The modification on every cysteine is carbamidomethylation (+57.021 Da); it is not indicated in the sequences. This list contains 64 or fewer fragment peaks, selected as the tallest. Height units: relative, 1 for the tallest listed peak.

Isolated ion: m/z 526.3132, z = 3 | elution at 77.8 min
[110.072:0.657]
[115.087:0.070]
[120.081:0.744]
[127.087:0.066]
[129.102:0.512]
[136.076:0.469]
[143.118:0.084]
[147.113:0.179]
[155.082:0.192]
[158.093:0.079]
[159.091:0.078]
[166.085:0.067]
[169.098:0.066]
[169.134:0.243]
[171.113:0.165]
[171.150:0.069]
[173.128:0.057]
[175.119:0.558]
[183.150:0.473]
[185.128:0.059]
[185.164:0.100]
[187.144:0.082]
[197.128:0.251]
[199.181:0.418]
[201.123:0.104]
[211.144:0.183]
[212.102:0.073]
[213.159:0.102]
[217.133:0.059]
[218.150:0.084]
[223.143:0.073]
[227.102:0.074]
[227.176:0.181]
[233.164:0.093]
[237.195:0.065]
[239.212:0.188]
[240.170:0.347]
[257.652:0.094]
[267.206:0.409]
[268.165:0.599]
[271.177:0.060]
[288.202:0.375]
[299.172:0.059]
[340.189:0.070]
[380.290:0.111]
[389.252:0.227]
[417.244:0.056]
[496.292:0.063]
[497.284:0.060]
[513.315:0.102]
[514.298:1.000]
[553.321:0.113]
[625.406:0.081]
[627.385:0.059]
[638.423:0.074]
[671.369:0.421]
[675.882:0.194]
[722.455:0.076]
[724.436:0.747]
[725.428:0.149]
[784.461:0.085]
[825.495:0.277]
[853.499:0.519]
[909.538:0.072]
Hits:
* LLLREPMPLPELR (0.99)
Modified residues: none
Elemental formula: C72H125N19O18S
Cleavages seen: 9 of 12
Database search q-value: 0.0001
Protein match: Tetratricopeptide repeat protein (MXAN_1423, Q1DCE3)
Residues: 1347-1359
Taxon: Myxococcus xanthus
Ion assignments: 175.12: y1 | 288.20: y2 | 417.24: y3 | 514.30: y4 | 257.65: y4^2 | 627.39: y5 | 724.44: y6 | 675.88: y11^2 | 227.18: b2 | 625.41: b5 | 722.46: b6 | 853.50: b7 | 158.09: y1-NH3 | 271.18: y2-NH3 | 496.29: y4-H2O | 240.17: b4-NH3^2 | 199.18: a2 | 340.19: internal LPE

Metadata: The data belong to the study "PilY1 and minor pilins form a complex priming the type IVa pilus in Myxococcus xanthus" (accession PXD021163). The sample under study is from Myxococcus xanthus DK 1622. Conditions of this sample: strain: DK1622 derivative. The digest was prepared with trypsin. MS/MS acquired on Q Exactive.